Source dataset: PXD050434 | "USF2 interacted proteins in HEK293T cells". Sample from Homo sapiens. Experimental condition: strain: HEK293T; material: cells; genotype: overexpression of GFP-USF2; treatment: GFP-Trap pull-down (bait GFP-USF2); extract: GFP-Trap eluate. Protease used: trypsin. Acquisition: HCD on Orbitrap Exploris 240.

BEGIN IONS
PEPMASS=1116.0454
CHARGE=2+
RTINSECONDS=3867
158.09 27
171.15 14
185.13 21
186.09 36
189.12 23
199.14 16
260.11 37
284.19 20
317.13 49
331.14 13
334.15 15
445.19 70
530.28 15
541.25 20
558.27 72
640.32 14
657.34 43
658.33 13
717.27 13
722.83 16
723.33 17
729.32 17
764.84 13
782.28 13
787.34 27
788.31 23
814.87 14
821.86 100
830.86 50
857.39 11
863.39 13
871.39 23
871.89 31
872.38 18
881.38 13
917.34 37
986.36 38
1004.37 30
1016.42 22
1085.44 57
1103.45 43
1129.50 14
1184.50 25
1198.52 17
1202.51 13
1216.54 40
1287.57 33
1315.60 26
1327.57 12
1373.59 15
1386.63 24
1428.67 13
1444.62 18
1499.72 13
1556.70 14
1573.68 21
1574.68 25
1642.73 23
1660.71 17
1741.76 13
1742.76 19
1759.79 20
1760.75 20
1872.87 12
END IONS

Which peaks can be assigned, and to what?
158.09 is a2; 171.15 is int. VV-CO; 185.13 is int. LA; 186.09 is b2; 189.12 is y2; 199.14 is int. VV; 260.11 is int. MQ; 284.19 is int. VLA; 317.13 is b3; 331.14 is int. AMQ; 445.19 is b4; 530.28 is a5; 541.25 is b5-NH3; 558.27 is b5; 640.32 is b6-NH3; 657.34 is b6; 722.83 is b13++; 723.33 is b13++ 13C; 787.34 is b14++; 821.86 is b15-H2O++; 830.86 is b15++; 871.39 is b16-H2O++; 871.89 is b16-H2O++ 13C; 1373.59 is b12; 1444.62 is b13; 1499.72 is y14-H2O; 1573.68 is b14; 1574.68 is b14 13C; 1660.71 is b15; 1741.76 is b16-H2O; 1742.76 is b16-NH3; 1759.79 is b16; 1872.87 is b17

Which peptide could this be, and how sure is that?
1) NAMQIVGFMDHEAESVLAVVA	confident

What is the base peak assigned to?
m/z 821.86 is assigned as b15-H2O++, that is, the first 15 residues (NAMQIVGFMDHEAES), charge 2+ after loss of water.

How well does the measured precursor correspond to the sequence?
The m/z calculates to 1116.0454, so the error is 0.0 ppm.

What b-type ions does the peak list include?
b2, b3, b4, b5, b6, b12, b13, b14, b15, b16 and b17.